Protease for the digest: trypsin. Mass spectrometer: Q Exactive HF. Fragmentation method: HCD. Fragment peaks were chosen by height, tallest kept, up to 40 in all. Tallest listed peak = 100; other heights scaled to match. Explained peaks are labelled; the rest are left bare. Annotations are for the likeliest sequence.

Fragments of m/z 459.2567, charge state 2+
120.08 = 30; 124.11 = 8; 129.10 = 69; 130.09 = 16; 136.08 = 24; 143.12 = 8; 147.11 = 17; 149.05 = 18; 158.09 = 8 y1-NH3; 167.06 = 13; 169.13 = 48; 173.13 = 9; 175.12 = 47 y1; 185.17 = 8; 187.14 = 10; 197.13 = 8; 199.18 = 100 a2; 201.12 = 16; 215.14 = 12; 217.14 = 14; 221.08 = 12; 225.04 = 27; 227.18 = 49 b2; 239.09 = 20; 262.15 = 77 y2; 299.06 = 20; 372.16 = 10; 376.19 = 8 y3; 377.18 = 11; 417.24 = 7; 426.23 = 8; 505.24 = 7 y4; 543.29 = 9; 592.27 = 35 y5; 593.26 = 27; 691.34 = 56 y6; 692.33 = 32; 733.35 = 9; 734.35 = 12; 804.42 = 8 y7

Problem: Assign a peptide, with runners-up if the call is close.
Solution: LLVSENSR [99%]

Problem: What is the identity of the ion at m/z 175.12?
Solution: m/z 175.12: y1, the last residue (R), charge 1+.